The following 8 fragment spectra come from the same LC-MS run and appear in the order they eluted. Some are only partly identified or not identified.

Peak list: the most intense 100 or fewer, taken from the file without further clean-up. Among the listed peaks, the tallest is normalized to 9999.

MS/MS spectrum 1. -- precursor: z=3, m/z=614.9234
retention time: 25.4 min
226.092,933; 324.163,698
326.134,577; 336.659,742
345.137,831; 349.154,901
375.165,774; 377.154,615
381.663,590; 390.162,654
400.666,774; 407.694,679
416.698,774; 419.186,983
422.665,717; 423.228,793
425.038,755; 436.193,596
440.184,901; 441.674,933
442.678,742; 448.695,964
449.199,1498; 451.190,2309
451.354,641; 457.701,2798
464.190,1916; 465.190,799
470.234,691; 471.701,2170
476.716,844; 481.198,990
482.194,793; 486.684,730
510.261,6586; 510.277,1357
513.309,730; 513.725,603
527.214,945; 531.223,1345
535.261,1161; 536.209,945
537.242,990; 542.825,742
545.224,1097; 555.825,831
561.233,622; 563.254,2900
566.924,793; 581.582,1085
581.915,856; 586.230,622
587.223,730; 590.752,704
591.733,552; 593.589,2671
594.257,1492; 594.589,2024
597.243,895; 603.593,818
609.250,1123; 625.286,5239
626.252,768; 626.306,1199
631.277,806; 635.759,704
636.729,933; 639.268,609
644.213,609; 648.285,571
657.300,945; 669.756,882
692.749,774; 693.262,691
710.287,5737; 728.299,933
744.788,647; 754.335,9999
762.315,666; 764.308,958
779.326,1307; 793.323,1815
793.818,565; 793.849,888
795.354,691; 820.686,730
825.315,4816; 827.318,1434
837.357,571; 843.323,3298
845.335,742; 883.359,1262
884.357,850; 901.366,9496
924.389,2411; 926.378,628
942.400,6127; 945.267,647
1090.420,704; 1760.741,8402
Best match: EQSHVM[Oxidation]DVM[Oxidation]EDSFTR (confidence 99%)
Peaks accounted for: 754.335 [y6]; 901.366 [y7]; 510.261 [y4]; 942.400 [b8]; 710.287 [b6-H2O]; 625.286 [y5]; 825.315 [b7-H2O]; 843.323 [b7]; 563.254 [b5-H2O]; 593.589 [precursor-CH4SO+++]; 924.389 [b8-H2O]; 451.190 [y7++]; 471.701 [b8++]; 464.190 [b4-H2O]; 793.323 [y13++]; 779.326 [b7-CH4SO]; 883.359 [y7-H2O]; 609.250 [precursor-NH3+++]; 545.224 [b9++]; 419.186 [y7-CH4SO++]; 536.209 [b9-H2O++]; 728.299 [b6]; 884.357 [y7-H2O M+1]; 345.137 [b3]; 465.190 [b4-H2O M+1]; 423.228 [y3]; 482.194 [b4]; 324.163 [SHV internal]; 793.818 [y13++ M+1]

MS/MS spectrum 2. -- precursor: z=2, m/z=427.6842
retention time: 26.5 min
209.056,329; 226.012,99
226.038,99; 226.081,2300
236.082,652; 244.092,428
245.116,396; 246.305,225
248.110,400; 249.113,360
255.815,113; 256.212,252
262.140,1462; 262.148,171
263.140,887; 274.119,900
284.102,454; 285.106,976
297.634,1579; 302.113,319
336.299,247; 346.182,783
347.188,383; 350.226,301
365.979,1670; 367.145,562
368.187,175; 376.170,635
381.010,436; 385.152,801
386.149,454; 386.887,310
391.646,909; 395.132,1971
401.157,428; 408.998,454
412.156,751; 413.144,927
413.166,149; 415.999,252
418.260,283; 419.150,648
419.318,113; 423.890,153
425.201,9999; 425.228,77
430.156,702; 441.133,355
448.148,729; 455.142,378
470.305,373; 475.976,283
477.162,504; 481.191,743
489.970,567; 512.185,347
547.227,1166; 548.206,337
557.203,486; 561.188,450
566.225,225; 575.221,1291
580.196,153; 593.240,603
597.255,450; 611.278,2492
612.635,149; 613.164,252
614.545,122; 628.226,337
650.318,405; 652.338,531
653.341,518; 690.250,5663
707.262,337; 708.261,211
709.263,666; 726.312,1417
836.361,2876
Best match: QDAYDSR (confidence 75%)
Peaks accounted for: 611.278 [y5]; 226.081 [b2-H2O]; 297.634 [y5-NH3++]; 726.312 [y6]; 244.092 [b2]; 262.148 [y2]

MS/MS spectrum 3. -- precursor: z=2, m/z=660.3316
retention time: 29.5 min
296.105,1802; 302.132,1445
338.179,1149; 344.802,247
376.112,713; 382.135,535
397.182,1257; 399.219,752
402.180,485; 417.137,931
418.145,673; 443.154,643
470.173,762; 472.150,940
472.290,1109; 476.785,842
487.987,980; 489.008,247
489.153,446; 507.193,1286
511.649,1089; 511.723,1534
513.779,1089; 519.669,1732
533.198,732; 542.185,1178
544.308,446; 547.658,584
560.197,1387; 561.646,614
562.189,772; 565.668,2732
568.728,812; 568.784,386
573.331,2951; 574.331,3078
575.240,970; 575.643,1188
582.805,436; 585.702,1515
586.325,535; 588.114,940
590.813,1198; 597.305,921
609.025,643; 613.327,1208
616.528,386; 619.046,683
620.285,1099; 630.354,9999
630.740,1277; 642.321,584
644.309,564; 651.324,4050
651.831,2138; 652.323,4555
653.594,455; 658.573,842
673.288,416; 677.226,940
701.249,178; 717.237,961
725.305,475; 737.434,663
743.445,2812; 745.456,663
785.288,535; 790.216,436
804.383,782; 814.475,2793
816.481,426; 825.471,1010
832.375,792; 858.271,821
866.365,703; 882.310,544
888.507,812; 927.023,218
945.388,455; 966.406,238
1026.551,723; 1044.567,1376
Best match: QM[Oxidation]TEALGPSTIR (confidence 90%)
Peaks accounted for: 630.354 [y6]; 651.324 [precursor-H2O++]; 573.331 [y5]; 743.445 [y7]; 814.475 [y8]; 651.831 [precursor-H2O++ M+1]; 302.132 [TEA internal]; 560.197 [b5-NH3]; 1044.567 [y10]; 613.327 [y6-NH3]; 513.779 [y10-H2O++]; 1026.551 [y10-H2O]; 673.288 [b6-NH3]

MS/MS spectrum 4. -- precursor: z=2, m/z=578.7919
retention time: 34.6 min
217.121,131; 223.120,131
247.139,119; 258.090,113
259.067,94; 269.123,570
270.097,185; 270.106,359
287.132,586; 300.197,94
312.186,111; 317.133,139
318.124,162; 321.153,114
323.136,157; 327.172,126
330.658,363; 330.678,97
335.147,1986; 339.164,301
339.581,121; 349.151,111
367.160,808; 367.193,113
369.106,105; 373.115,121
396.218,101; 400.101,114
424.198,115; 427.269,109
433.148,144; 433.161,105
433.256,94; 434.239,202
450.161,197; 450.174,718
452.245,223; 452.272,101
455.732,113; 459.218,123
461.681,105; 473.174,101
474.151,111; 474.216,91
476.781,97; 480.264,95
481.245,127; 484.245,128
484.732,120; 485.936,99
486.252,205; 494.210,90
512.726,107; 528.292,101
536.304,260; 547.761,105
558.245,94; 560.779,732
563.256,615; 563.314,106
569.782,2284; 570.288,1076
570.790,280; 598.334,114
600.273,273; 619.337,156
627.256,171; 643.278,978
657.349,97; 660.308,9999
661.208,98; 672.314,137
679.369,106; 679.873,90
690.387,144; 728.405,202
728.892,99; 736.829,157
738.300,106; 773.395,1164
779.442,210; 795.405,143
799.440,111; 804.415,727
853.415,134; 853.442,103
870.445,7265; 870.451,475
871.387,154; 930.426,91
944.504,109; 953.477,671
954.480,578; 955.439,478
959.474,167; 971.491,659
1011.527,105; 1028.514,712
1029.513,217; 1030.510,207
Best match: QGTPLPIDC[Carbamidomethyl]R (confidence 99%)
Peaks accounted for: 660.308 [y5]; 569.782 [precursor-H2O++]; 335.147 [y2]; 773.395 [y6]; 570.288 [precursor-H2O++ M+1]; 643.278 [y5-NH3]; 367.160 [b4-NH3]; 804.415 [b8-H2O]; 450.174 [y3]; 1028.514 [y9]; 953.477 [y8-H2O]; 971.491 [y8]; 563.256 [y4]; 287.132 [b3]; 954.480 [y8-H2O M+1]; 269.123 [b3-H2O]; 870.451 [y7]; 330.658 [y5++]; 270.106 [b3-NH3]; 570.790 [precursor-H2O++ M+2]; 536.304 [PLPID internal]; 1029.513 [y9 M+1]; 1030.510 [y9 M+2]; 486.252 [y8++]; 318.124 [y2-NH3]; 433.148 [y3-NH3]; 853.415 [y7-NH3]

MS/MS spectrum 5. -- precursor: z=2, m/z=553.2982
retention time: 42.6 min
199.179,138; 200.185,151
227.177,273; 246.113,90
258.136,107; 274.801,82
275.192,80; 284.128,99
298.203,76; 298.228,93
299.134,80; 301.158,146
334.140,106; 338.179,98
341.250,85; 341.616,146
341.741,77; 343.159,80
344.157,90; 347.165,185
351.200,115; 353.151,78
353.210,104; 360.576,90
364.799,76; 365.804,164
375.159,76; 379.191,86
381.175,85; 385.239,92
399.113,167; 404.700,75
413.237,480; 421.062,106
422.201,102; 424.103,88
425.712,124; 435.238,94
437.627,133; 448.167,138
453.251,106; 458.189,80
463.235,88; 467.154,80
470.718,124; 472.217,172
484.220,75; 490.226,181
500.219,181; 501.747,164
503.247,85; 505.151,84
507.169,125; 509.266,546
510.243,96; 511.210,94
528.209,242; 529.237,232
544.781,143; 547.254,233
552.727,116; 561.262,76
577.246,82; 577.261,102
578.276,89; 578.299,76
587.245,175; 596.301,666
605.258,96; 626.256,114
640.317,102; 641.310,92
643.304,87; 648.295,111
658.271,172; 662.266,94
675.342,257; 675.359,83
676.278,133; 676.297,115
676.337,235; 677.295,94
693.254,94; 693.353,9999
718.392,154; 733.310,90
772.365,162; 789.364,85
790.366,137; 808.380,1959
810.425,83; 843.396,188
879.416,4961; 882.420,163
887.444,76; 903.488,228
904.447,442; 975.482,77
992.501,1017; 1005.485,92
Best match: LLADPSGTFGK (confidence 99%)
Peaks accounted for: 693.353 [y7]; 879.416 [y9]; 808.380 [y8]; 992.501 [y10]; 596.301 [y6]; 509.266 [y5]; 413.237 [b4]; 227.177 [b2]; 675.342 [y7-H2O]; 490.226 [PSGTF internal]; 544.781 [precursor-NH3++]; 199.179 [a2]; 790.366 [y8-H2O]; 351.200 [y3]; 343.159 [PSGT internal]; 975.482 [y10-NH3]

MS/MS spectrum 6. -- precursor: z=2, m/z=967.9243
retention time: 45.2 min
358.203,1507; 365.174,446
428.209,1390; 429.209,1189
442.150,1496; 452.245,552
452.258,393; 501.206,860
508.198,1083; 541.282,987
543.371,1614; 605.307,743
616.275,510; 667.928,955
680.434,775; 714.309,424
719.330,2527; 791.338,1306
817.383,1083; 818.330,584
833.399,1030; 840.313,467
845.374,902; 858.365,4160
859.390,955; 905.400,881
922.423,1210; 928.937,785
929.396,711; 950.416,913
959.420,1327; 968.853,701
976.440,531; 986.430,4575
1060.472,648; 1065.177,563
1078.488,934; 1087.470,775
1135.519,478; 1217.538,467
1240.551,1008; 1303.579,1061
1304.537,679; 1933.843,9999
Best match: ASSIC[Carbamidomethyl]ISETGAGSDSFAM[Oxidation]K (confidence 90%)
Peaks accounted for: 986.430 [y10]; 858.365 [y8]; 719.330 [b7]; 959.420 [precursor-NH3++]; 922.423 [y10-CH4SO]; 845.374 [y16++]; 501.206 [b5-H2O]; 1087.470 [y11]; 929.396 [y9]; 714.309 [y6]

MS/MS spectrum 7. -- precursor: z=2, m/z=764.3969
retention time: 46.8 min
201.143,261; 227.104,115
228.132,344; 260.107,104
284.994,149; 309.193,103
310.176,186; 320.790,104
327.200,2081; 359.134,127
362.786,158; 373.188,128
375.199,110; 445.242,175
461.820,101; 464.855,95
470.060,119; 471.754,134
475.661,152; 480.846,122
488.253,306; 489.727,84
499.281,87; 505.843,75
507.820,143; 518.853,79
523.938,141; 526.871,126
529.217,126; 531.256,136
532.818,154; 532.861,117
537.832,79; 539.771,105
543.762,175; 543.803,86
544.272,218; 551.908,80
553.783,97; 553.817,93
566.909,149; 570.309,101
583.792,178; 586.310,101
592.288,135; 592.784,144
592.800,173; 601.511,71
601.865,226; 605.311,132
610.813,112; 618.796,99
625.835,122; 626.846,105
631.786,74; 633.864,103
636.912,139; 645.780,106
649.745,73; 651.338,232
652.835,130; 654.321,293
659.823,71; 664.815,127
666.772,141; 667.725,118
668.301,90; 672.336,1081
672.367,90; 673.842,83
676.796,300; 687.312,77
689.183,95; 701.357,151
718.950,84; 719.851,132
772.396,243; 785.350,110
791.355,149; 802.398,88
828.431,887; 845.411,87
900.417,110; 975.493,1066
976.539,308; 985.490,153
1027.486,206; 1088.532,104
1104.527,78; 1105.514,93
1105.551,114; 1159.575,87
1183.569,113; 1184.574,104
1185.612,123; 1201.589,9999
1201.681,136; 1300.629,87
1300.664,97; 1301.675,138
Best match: NLVPEFGVSSSHVR (confidence 90%)
Peaks accounted for: 1201.589 [y11]; 327.200 [b3]; 672.336 [y6]; 975.493 [y9]; 828.431 [y8]; 228.132 [b2]; 488.253 [y9++]; 654.321 [y6-H2O]; 310.176 [b3-NH3]; 543.762 [y10-H2O++]; 592.784 [y11-NH3++]; 1301.675 [y12 M+1]; 592.288 [y11-H2O++]; 1183.569 [y11-H2O]; 1184.574 [y11-H2O M+1]; 309.193 [b3-H2O]; 618.796 [b12-H2O++]; 1300.664 [y12]; 1104.527 [y10]

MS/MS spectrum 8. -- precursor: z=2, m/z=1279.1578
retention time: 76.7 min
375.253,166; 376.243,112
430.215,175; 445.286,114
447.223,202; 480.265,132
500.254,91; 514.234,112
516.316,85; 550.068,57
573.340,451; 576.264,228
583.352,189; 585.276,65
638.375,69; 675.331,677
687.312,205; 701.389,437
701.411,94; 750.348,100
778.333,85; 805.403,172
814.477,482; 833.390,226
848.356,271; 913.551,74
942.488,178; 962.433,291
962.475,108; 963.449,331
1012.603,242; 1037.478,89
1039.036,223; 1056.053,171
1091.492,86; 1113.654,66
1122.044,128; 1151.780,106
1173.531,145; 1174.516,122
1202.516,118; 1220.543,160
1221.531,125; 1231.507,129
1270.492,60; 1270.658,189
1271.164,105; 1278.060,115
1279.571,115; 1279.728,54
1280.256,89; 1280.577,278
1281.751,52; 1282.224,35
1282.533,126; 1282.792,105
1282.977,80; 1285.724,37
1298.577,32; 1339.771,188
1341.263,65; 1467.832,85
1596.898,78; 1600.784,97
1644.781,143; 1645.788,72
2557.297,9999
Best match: LFGEEVGTEEQPQTVVLQGAAGIGK (confidence 90%)
Peaks accounted for: 2557.297 [precursor]; 675.331 [b6]; 814.477 [y9]; 573.340 [y7]; 701.389 [y8]; 962.433 [b9]; 1012.603 [y11]; 576.264 [b5]; 833.390 [b8]; 447.223 [b4]; 1270.658 [precursor-NH3++]; 805.403 [a8]; 1056.053 [y21++]; 1644.781 [b15]; 1202.516 [b11-NH3]; 445.286 [y5]; 1271.164 [precursor-NH3++ M+1]; 1091.492 [b10]; 516.316 [y6]; 913.551 [y10]; 1645.788 [b15 M+1]; 1113.654 [y12]; 1298.577 [b12-H2O]

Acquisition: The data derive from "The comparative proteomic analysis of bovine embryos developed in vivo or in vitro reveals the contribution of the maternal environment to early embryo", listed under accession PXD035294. The sample comes from Bos taurus. Pools of 4 embryos lysed and digested with trypsin/LysC using the PreOmics iST kit; one embryo equivalent loaded on an Aurora C18 column, 120 min nanoElute gradient, timsTOF Pro PASEF DDA, spectral-count label-free quantification. Proteins were subjected to digestion with trypsin. Acquisition instrument: timsTOF.